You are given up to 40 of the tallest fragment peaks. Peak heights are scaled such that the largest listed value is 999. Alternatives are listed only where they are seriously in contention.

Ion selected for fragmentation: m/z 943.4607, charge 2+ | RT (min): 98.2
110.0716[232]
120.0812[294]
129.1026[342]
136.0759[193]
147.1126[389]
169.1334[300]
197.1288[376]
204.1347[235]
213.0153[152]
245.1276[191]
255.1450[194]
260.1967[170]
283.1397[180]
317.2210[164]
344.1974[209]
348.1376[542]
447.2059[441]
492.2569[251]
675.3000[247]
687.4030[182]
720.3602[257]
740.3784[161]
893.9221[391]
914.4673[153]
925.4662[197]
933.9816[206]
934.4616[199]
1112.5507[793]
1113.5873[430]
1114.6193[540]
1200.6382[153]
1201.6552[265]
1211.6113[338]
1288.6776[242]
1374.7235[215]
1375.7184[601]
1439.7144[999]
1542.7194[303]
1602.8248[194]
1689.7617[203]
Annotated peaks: y1 +K (147.1126) | y2 +I (260.1967) | y6 (740.3784) | y10 (1112.5507) | y11 +V (1211.6113) | y13 +PM (1439.7144) | y13++ (720.3602) | y14 +C (1542.7194) | y16++ +PF (893.9221) | b2 +VP (197.1288) | b3 +F (344.1974) | b4 +C (447.2059) | b6 +PM (675.3000) | y1-H2O (129.1026) | a2 (169.1334) | p-H2O++ (934.4616) | int(PF) (245.1276) | int(PFC) (348.1376) | F immonium (120.0812) | Y immonium (136.0759)
Interpretation: VPFCPMVGSEVYSTEIK (prob. 99%)
Mods: none; Molecular formula: C85H132N18O26S2; Monoisotopic mass: 1884.9002 Da; Mass error: +3.5 ppm; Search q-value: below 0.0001; Source protein: RuvB-like 1 (Ruvbl1, P60122); Residues: 91-107; Organism: Mus musculus; Precursor neutral mass: 1884.907 Da; Residues the ladder does not order: P5-M6, G8-V11, Y12-E15

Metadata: The origin of the sample is Mus musculus. Peptides were generated by digestion with trypsin. The instrument in this experiment was Q Exactive HF; ions were fragmented by HCD.